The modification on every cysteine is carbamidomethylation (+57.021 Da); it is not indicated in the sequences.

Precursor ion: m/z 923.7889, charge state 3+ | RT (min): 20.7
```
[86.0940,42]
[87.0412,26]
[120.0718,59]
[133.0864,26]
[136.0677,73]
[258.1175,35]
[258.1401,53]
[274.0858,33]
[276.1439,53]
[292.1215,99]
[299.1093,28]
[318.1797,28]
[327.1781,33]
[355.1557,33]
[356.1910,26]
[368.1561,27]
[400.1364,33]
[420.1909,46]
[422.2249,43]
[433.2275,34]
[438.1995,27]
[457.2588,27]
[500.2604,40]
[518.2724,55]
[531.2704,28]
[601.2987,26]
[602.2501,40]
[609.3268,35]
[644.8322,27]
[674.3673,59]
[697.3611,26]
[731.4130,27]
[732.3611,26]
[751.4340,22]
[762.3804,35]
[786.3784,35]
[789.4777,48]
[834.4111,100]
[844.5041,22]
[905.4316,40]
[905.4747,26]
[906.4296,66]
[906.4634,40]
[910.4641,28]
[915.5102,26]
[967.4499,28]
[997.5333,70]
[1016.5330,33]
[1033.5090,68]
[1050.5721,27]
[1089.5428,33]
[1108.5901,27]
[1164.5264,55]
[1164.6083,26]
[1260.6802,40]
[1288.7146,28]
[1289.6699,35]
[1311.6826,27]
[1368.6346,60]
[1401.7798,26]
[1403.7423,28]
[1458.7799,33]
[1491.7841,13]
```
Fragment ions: 518.2724 (y4), 674.3673 (y6), 834.4111 (y7), 905.4316 (y8), 1033.5090 (y9), 1164.5264 (y10), 1368.6346 (y12), 420.1909 (b3), 609.3268 (b10++), 644.8322 (b11++), 1458.7799 (b13), 258.1401 (y2-H2O), 732.3611 (y13-H2O++), 86.0940 (imm L/I)
Proposed sequence: YQQIADRITQALGFMQACGVEIEK, probability 90%
Mods: only the fixed ones | Calculated mass: 2768.3626 Da | Cleavages seen: 11 of 23 | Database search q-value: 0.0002 | Observed mass: 2768.345 Da | Order taken from the database: Y1-Q3, I4-Q10, G19-V20, E21-K24

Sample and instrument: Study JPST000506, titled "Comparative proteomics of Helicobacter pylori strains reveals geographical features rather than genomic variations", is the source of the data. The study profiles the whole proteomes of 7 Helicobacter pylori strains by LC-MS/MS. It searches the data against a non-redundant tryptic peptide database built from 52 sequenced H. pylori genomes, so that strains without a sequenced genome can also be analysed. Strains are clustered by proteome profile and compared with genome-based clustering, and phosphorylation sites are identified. Cleavage enzyme: trypsin.